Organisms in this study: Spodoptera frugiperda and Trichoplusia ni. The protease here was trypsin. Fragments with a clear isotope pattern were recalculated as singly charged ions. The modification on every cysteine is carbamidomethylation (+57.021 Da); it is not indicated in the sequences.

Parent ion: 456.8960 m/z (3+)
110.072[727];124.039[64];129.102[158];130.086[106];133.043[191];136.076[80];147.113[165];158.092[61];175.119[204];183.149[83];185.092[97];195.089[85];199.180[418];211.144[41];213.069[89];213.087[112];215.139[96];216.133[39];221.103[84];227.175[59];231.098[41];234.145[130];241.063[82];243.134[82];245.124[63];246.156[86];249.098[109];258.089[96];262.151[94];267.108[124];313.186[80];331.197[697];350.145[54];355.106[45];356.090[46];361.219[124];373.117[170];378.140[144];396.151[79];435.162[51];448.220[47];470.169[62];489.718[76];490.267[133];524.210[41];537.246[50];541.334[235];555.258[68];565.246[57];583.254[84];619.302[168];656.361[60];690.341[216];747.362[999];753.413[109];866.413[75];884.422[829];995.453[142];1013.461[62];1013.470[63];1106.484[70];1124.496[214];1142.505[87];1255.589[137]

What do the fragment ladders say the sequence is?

Precursor at m/z 456.8960 and 3+, hence neutral mass 1367.666 Da.

y fragments, read from the C-terminus, starting with one water and one proton (19.018):
y1 175.119: +156.101 = R
y2 262.151: +87.032 = S
y3 361.219: +99.068 = V
y4 490.267: +129.048 = E
y5 619.302: +129.035 = E
y6 690.341: +71.039 = A
y7 747.362: +57.021 = G
y8 884.422: +137.060 = H
y9 1013.461: +129.039 = E
y10 1142.505: +129.044 = E
y11 1255.589: +113.084 = L/I
From the end of the y ladder to the whole peptide (MH+): 113.08 = L/I

We match the spectrum to LLEEHGAEEVSR, calculated mass 1367.668 Da. Note that the steps do not separate L from I.

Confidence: 0.99
Fragment ions:
  175.119 y1+
  262.151 y2+
  361.219 y3+
  490.267 y4+
  619.302 y5+
  690.341 y6+
  747.362 y7+
  884.422 y8+
  1013.461 y9+
  1142.505 y10+
  1255.589 y11+
  227.175 b2+
  158.092 y1-NH3+
  245.124 y2-NH3+
  866.413 y8-H2O+
  995.453 y9-H2O+
  1124.496 y10-H2O+
  199.180 a2+
  195.089 internal HG
  215.139 internal LE-CO
  243.134 internal LE
  249.098 internal EH-H2O
  267.108 internal EH
  378.140 internal EEH-H2O
  396.151 internal EEH
  110.072 H immonium